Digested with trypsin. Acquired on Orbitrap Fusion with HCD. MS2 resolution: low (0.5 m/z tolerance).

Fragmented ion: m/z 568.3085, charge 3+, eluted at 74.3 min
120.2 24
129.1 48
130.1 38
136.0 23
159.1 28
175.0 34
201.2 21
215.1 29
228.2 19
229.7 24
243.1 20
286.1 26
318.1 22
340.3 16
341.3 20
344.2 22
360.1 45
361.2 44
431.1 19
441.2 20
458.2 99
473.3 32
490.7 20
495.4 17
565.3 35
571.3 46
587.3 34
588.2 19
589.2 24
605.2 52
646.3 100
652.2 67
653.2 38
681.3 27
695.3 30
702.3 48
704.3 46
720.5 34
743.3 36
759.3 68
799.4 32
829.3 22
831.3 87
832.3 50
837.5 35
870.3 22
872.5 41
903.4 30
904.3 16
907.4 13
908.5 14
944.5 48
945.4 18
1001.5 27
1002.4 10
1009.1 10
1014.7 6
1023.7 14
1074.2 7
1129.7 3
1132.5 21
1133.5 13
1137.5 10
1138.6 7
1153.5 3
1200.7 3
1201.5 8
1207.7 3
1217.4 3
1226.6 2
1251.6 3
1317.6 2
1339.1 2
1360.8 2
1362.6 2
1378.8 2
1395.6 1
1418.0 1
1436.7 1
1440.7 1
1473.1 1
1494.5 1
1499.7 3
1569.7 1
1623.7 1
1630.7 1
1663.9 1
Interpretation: RLATM[+15.9949]GLIEMIPWR
Est. probability: 99%
Lower-ranked matches: none
Modified residues: oxidation on M5
Elemental formula: C76H127N21O19S2
Calculated monoisotopic mass: 1701.9059 Da
Intensity explained: 49%
Backbone bonds with an ion: 11 of 13
Observed mass: 1701.904 Da
Identified fragments: 129.1 (a1), 136.0 (b2^2), 159.1 (imm(W)), 175.0 (y1), 229.7 (y3^2), 286.1 (y4^2 or b5-H2O^2), 341.3 (b3), 344.2 (y2-NH3), 361.2 (y2), 441.2 (y3-NH3), 458.2 (y3), 571.3 (y4), 589.2 (b5), 646.3 (b6), 702.3 (y5), 759.3 (b7), 831.3 (y6), 832.3 (y6+i), 872.5 (b8), 944.5 (y7), 945.4 (y7+i), 1001.5 (b9), 1002.4 (b9+i), 1132.5 (b10), 1133.5 (b10+i), 1362.6 (y11)